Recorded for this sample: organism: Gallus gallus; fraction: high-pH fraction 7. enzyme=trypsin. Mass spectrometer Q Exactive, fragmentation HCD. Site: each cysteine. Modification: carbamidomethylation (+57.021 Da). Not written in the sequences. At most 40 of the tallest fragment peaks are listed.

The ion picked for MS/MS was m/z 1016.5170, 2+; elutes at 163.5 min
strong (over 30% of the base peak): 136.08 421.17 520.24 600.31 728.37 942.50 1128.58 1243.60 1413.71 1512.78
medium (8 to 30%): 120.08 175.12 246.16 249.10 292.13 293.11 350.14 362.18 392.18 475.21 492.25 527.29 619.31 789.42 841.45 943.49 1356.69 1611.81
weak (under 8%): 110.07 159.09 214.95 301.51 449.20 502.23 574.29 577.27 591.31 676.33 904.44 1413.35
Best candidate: AGYEVVGLDWTIQPQEAR (90%)
PTMs: none | Molecular formula: C91H138N24O29 | Monoisotopic mass: 2031.0062 Da | Precursor error: +6.5 ppm | Cleavages seen: 13 of 17 | Organism: Gallus gallus | Cleavage: one end was not made by the enzyme
Peak annotations:
mz,ion
136.08,Imm-Y
159.09,Imm-W
175.12,y1
246.16,y2
292.13,b3
293.11,internal YE
350.14,internal GYE
392.18,internal YEV
421.17,b4
449.20,internal GYEV
492.25,a5
502.23,b5-18
520.24,b5
591.31,a6
600.31,y5
619.31,b6
676.33,b7
728.37,y6
789.42,b8
841.45,y7
904.44,b9
942.50,y8
943.49,y16-18(2+)
1128.58,y9
1243.60,y10
1356.69,y11
1413.71,y12
1512.78,y13